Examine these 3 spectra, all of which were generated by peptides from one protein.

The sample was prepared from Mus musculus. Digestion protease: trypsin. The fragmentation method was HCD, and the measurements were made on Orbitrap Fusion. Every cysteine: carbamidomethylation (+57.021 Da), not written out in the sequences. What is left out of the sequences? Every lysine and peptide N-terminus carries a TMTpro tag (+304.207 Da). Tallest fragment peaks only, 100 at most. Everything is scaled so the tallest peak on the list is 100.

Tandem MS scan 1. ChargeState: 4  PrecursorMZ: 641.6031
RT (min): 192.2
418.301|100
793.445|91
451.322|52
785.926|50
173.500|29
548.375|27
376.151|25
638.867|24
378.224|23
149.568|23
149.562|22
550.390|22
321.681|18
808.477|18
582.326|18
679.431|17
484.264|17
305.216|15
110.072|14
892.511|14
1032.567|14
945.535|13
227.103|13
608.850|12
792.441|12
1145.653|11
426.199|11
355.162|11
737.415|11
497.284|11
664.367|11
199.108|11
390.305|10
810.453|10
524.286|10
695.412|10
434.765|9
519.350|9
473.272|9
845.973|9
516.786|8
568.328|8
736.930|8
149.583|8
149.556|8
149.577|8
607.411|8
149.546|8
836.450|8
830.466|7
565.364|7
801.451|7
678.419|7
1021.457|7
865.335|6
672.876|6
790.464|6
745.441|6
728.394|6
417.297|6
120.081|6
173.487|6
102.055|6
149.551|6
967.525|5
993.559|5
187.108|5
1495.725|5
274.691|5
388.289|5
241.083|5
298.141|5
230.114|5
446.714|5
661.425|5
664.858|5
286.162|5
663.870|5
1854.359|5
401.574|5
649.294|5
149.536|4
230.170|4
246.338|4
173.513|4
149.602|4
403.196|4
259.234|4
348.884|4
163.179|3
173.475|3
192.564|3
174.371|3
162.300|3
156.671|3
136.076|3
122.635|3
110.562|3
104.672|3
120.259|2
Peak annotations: 451.322 (y1 +K); 550.390 (y2 +V); 679.431 (y3 +E); 808.477 (y4 +E); 945.535 (y5 +H); 473.272 (y5²⁺); 1032.567 (y6 +S); 516.786 (y6²⁺); 1145.653 (y7 +L); 608.850 (y8²⁺ +A); 672.876 (y9²⁺ +Q); 785.926 (y11²⁺ +PE); 524.286 (y11³⁺); 836.450 (y12²⁺ +T); 418.301 (b1 +L); 678.419 (b3 +PY); 793.445 (b4 +D); 892.511 (b5 +V); 993.559 (b6 +T); 661.425 (y3-H2O); 790.464 (y4-H2O); 663.870 (y9-H2O²⁺); 664.367 (y9-NH3²⁺); 728.394 (y10-H2O²⁺); 390.305 (a1); 199.108 (int(TP)); 227.103 (int(PE)); 355.162 (int(PEQ)); 376.151 (int(PYD)); 426.199 (int(PEQA)); 102.055 (immonium E); 110.072 (immonium H); 136.076 (immonium Y); 305.216 (intact tag)
Candidate: LPYDVTPEQALSHEEVK, probability 99%

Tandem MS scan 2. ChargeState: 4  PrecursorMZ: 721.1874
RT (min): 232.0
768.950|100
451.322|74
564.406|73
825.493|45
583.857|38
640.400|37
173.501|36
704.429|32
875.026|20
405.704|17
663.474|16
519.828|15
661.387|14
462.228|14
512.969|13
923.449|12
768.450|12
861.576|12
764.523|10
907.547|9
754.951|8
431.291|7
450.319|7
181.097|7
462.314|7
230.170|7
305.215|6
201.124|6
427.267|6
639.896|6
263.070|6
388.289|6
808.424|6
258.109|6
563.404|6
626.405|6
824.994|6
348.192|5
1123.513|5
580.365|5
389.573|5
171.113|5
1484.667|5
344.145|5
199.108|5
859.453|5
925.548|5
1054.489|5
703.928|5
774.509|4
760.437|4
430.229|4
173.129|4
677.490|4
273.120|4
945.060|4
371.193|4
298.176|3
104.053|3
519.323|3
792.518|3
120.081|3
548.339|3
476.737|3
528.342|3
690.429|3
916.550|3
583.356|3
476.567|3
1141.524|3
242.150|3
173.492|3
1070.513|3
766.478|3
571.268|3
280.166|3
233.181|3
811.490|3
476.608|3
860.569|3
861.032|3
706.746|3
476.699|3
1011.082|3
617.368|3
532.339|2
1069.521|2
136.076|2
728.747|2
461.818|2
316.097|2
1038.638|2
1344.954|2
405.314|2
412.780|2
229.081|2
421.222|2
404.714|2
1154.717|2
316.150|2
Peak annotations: 451.322 (y1 +K); 564.406 (y2 +I); 663.474 (y3 +V); 764.523 (y4 +T); 861.576 (y5 +P); 431.291 (y5²⁺); 412.780 (b2²⁺ +SK); 462.314 (b3²⁺ +V); 1038.638 (b4 +D); 519.828 (b4²⁺); 583.857 (b5²⁺ +Q); 640.400 (b6²⁺ +I); 704.429 (b7²⁺ +Q); 768.950 (b8²⁺ +E); 825.493 (b9²⁺ +I); 875.026 (b10²⁺ +V); 925.548 (b11²⁺ +T); 1011.082 (b13²⁺ +GN); 760.437 (b8-NH3²⁺); 916.550 (b11-H2O²⁺); 945.060 (b12-H2O²⁺); 171.113 (int(PT-CO)); 173.129 (int(VT-CO)); 181.097 (int(PT-H2O)); 199.108 (int(PT)); 201.124 (int(VT)); 242.150 (int(QI)); 258.109 (int(QE)); 273.120 (int(TGN)); 280.166 (int(PTV-H2O)); 298.176 (int(PTV)); 371.193 (int(IQE)); 305.215 (intact tag)
Candidate: SKVDQIQEIVTGNPTVIK, probability 99%

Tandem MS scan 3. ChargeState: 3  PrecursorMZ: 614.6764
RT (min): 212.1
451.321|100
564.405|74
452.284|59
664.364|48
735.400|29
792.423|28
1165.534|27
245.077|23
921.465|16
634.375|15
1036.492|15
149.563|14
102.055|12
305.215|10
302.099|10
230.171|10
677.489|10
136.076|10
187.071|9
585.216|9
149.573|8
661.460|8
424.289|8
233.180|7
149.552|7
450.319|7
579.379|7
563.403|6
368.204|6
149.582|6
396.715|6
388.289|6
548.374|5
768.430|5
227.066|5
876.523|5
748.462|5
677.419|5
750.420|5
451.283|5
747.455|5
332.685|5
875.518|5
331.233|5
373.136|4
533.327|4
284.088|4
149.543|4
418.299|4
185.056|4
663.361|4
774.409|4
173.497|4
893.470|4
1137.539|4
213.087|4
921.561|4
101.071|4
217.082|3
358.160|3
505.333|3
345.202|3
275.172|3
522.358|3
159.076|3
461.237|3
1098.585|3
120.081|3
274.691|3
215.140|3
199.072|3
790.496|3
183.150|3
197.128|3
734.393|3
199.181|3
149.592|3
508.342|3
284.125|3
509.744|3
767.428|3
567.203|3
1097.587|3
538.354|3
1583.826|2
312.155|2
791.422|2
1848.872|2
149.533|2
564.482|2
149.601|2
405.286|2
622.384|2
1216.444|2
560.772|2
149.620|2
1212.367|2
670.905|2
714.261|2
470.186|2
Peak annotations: 451.321 (y1 +K); 564.405 (y2 +L); 677.489 (y3 +L); 921.561 (y5 +DE); 452.284 (b1 +F); 664.364 (b3 +PD); 735.400 (b4 +A); 792.423 (b5 +G); 921.465 (b6 +E); 1036.492 (b7 +D); 1165.534 (b8 +E); 774.409 (b5-H2O); 424.289 (a1); 893.470 (a6); 1137.539 (a8); 159.076 (int(DA-CO)); 187.071 (int(DA)); 213.087 (int(PD)); 217.082 (int(ED-CO)); 227.066 (int(ED-H2O)); 245.077 (int(ED)); 284.088 (int(GED-H2O)); 284.125 (int(PDA)); 302.099 (int(GED)); 358.160 (int(DEL)); 373.136 (int(DAGE)); 470.186 (int(PDAGE)); 585.216 (int(PDAGED)); 102.055 (immonium E); 120.081 (immonium F); 305.215 (intact tag)
Candidate: FPDAGEDELLK, probability 99%

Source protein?
Ras GTPase-activating-like protein IQGAP1 (Iqgap1, Q9JKF1).